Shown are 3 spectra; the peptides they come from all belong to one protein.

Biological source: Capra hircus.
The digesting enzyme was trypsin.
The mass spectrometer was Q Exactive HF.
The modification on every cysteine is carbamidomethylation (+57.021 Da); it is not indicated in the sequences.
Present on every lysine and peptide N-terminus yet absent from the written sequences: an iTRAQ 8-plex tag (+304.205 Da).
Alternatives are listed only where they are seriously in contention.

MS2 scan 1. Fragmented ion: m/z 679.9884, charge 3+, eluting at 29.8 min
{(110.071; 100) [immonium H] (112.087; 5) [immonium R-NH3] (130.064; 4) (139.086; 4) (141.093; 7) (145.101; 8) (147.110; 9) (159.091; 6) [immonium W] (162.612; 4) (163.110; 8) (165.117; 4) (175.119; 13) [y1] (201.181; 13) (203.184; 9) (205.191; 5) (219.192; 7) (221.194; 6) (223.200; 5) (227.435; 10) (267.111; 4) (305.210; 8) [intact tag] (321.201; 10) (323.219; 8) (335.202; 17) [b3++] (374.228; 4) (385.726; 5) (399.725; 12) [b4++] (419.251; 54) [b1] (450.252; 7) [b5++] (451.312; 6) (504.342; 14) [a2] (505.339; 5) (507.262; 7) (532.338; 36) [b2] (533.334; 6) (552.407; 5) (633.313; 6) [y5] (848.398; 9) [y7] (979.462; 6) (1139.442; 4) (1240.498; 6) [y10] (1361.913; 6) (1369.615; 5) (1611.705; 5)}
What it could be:
- NIHETCMSQTGWNR: 0.99

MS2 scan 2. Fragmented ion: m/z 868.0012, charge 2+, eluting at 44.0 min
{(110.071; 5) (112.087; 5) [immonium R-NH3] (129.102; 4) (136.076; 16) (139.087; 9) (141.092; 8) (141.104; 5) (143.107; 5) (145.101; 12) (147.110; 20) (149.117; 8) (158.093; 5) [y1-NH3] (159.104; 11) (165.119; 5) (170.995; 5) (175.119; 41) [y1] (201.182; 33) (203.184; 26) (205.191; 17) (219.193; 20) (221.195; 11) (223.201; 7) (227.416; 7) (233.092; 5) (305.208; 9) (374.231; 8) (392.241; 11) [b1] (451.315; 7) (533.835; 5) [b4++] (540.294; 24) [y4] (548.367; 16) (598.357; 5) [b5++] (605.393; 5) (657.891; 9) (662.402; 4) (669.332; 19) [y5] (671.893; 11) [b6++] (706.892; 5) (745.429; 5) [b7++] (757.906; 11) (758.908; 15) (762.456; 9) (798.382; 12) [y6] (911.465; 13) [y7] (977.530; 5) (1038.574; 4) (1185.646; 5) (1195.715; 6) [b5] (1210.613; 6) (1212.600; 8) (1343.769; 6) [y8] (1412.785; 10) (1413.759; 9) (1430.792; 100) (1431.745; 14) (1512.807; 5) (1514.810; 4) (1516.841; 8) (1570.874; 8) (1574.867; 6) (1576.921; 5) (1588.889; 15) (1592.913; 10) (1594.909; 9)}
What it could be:
- SKLEEFFAR: 0.99

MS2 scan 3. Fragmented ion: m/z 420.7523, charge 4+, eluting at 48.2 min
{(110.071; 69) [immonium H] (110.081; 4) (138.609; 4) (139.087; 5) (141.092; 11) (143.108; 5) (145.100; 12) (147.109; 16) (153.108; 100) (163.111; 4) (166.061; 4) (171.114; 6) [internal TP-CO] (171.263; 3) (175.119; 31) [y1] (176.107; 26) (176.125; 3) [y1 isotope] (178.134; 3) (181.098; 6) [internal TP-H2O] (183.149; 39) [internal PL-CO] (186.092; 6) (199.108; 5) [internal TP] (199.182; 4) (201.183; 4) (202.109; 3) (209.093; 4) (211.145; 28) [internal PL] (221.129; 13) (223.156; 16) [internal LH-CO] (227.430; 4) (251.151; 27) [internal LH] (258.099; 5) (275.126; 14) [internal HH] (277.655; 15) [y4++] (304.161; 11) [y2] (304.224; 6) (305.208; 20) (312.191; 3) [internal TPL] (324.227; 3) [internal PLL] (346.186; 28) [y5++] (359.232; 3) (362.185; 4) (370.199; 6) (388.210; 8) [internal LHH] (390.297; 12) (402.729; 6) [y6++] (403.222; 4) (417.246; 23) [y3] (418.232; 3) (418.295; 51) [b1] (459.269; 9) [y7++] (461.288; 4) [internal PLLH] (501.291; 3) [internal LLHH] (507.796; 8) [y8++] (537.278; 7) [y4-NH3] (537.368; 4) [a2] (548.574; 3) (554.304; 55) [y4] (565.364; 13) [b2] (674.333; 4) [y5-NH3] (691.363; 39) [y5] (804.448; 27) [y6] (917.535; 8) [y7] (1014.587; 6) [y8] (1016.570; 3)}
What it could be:
- IFTPLLHHIER: 0.99

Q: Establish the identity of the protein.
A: Glucose-6-phosphate 1-dehydrogenase (G6PD, A0A452ENU2).

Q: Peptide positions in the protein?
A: SKLEEFFAR (96-104), NIHETCMSQTGWNR (153-166), IFTPLLHHIER (464-474).

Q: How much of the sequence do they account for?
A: Residue count: 34 covered of 515 total (7%).